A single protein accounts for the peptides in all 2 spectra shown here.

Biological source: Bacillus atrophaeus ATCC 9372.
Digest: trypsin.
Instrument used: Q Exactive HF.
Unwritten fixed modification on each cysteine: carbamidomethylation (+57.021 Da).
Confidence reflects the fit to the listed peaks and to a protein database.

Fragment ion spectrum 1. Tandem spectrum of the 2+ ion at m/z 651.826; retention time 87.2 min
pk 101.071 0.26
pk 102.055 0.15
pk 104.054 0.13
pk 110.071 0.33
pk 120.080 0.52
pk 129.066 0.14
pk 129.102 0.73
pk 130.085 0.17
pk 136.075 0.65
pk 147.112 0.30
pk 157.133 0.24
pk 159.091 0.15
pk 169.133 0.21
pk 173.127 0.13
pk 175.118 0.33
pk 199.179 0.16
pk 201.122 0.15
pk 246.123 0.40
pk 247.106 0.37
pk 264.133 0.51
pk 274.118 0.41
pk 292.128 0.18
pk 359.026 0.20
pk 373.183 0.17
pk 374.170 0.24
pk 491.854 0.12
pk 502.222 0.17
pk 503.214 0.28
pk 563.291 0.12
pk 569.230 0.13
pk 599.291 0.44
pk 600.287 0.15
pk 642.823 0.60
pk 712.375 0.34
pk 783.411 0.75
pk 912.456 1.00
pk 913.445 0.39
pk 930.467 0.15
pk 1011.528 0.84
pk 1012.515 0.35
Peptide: QYVEAINFYR (high)
Labelled peaks: a1 (101.071), immonium E (102.055), immonium F (120.080), immonium Y (136.075), y1 (175.118), a2 (264.133), b2-H2O (274.118), b2 (292.128), b3-H2O (373.183), b3-NH3 (374.170), b4-NH3 (503.214), y4 (599.291), parent-H2O++ (642.823), y5 (712.375), y6 (783.411), y7 (912.456), y8 (1011.528)

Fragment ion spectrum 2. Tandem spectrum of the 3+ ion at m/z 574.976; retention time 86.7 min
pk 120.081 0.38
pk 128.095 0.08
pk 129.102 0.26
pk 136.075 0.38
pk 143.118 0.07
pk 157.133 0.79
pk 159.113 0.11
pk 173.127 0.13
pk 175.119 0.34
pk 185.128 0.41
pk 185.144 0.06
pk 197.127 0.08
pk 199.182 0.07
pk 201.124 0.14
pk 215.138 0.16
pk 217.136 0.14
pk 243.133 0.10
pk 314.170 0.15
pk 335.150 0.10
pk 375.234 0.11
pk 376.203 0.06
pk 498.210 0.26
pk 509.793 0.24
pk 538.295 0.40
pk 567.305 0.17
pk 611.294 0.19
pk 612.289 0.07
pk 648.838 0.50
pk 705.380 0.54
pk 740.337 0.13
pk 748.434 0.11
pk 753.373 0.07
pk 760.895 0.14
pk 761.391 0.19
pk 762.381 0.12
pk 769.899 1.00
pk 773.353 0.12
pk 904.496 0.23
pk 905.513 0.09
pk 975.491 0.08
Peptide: ALEIYDRNPLYTVR (high)
Labelled peaks: immonium Y (136.075), a2 (157.133), internal-TV-CO (173.127), y1 (175.119), b2 (185.128), internal-TV (201.124), internal-LE-CO (215.138), internal-LE (243.133), b3 (314.170), y3 (375.234), y8++ (509.793), y4 (538.295), y9++ (567.305), y10++ (648.838), y11++ (705.380), y6 (748.434), y12-H2O++ (760.895), y12-NH3++ (761.391), y12++ (769.899), b8 (975.491)

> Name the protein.
Aspartate phosphatase response regulator (BATR1942_07265, A0ABN3ZCC1).

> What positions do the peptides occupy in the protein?
QYVEAINFYR (115-124), ALEIYDRNPLYTVR (166-179).

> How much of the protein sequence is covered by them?
6% of the sequence (24 out of 377 residues).